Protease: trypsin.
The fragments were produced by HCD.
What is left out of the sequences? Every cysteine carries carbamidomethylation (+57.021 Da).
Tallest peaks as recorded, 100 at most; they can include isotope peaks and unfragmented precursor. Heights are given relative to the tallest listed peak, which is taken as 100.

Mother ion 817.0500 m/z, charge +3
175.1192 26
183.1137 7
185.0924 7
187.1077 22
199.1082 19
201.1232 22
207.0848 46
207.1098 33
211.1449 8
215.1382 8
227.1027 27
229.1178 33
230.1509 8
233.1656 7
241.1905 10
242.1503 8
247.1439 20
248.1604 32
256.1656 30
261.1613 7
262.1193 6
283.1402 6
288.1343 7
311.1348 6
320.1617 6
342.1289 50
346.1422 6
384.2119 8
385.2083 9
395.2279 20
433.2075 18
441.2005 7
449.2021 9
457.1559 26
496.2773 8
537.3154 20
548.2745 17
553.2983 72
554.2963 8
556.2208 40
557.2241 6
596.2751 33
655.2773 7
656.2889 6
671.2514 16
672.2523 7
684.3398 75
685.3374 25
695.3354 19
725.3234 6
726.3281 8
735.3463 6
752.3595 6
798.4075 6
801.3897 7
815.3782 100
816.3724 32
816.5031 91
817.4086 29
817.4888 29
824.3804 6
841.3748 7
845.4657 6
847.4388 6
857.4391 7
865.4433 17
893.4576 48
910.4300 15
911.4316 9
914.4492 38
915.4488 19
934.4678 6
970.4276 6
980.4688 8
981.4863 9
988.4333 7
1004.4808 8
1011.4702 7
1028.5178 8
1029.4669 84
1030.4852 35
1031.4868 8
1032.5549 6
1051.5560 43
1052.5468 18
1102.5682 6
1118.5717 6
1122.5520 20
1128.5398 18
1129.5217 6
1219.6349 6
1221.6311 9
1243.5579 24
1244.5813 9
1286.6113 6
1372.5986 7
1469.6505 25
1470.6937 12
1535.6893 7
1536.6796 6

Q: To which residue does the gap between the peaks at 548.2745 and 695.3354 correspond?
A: The separation is 147.0609, consistent with phenylalanine (F) at residue mass 147.0684.

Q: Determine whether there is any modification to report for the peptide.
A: No, none.

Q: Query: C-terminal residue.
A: K, lysine.

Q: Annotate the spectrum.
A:
ion	m/z
y2+	248.16
y3+	395.23
y4+	496.28
y5+	553.30
y6+	684.34
y7+	815.38
y8+	914.45
y9+	1029.47
y10+	1128.54
y11+	1243.56
y12+	1372.60
y13+	1469.65
y13++	735.35
b3+	256.17
b4+	385.21
b5+	548.27
b6+	695.34
b7+	752.36
b8+	865.44
b9+	980.47
b14+	1535.69
y2-H2O+	230.15
y9-H2O+	1011.47
y13-H2O++	726.33
b8-H2O+	847.44
internal PE-CO	199.11
internal VE-CO	201.12
internal PE	227.10
internal VE	229.12
internal DPE	342.13
internal DVM	346.14
internal FGLD	433.21
internal PEDV	441.20
internal DPED	457.16
internal PEDVD	556.22
y5+ iso1	554.30
internal PEDVD iso1	557.22
y6+ iso1	685.34
y8+ iso1	915.45
b14+ iso1	1536.68

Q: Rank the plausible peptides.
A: GVVEYFGLDPEDVDVMMGTFTK
Est. probability: 99%

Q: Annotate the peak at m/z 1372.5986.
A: Ion y12+ is the peak at m/z 1372.5986: the last 12 residues (EDVDVMMGTFTK), charge 1+.

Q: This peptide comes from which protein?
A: Serine palmitoyltransferase 2 (SPTLC2, O15270), residues 358 to 379.

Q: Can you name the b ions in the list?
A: b3, b4, b5, b6, b7, b8, b9 and b14.